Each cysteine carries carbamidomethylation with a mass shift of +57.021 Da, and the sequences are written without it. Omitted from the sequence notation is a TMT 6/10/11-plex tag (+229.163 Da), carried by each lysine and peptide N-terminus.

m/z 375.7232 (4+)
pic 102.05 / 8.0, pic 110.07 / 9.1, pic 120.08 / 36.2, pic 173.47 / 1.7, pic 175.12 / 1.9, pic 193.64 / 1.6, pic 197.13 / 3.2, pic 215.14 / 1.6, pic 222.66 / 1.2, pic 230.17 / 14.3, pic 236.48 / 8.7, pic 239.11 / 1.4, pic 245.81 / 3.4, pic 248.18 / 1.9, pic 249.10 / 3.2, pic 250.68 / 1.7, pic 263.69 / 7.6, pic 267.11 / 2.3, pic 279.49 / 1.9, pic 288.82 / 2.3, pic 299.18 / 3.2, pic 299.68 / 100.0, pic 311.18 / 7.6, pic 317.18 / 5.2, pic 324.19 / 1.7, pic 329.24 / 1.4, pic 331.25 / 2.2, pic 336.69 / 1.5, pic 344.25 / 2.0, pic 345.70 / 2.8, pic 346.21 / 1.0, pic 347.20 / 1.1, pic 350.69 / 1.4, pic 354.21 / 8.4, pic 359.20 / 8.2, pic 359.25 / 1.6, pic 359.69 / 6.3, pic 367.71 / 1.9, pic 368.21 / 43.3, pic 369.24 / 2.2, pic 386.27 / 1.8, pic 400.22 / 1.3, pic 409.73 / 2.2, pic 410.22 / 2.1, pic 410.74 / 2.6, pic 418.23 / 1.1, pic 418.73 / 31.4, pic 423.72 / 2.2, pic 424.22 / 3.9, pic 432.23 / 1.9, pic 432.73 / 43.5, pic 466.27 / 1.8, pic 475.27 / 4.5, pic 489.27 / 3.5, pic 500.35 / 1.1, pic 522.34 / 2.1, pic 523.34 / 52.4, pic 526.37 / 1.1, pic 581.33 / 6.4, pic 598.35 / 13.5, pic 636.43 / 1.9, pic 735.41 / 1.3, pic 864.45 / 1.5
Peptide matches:
1. RPDHEIFK [very high]
Mods: only the fixed ones | Share of listed intensity explained: 74% | Backbone bonds with an ion: 5 of 7 | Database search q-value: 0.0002 | From protein: L-glutamate gamma-semialdehyde dehydrogenase (CTHT_0060010, G0SEX2) | Protein positions: 423-430 | Organism: Chaetomium thermophilum | Measured neutral mass: 1498.864 Da | Order not shown by the fragments: P2-D3, F7-K8
Identified fragments:
- 299.68: b3(2+)
- 523.34: y2
- 432.73: b5(2+)
- 368.21: b4(2+)
- 120.08: imm. F
- 230.17: cleaved tag
- 598.35: b3
- 110.07: imm. H
- 359.20: b4-H2O(2+)
- 102.05: imm. E
- 581.33: b3-NH3
- 359.69: b4-NH3(2+)
- 424.22: b5-NH3(2+)
- 489.27: b6(2+)
- 245.81: b4(3+)
- 249.10: internal-HE-H2O
- 267.11: internal-HE
- 288.82: b5(3+)
- 423.72: b5-H2O(2+)
- 636.43: y3
- 386.27: b1
- 359.25: y1-NH3
- 193.64: b1(2+)
- 864.45: b5
- 239.11: internal-HE-CO
- 735.41: b4

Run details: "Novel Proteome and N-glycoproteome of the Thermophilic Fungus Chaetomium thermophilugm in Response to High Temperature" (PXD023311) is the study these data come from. Species: Thermochaetoides thermophila. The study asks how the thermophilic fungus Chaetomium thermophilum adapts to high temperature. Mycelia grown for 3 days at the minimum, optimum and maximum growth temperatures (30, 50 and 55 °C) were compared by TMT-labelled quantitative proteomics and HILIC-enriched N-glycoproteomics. Sample details: strain: CGMCC 3.17990; material: mycelium; medium: CCM medium; time: 3 days growth; temperature: 30, 50 and 55 °C mixed in one TMT set; fraction: 3. Enzymatic digestion was performed using trypsin. Instrument and fragmentation method: Q Exactive Plus, HCD.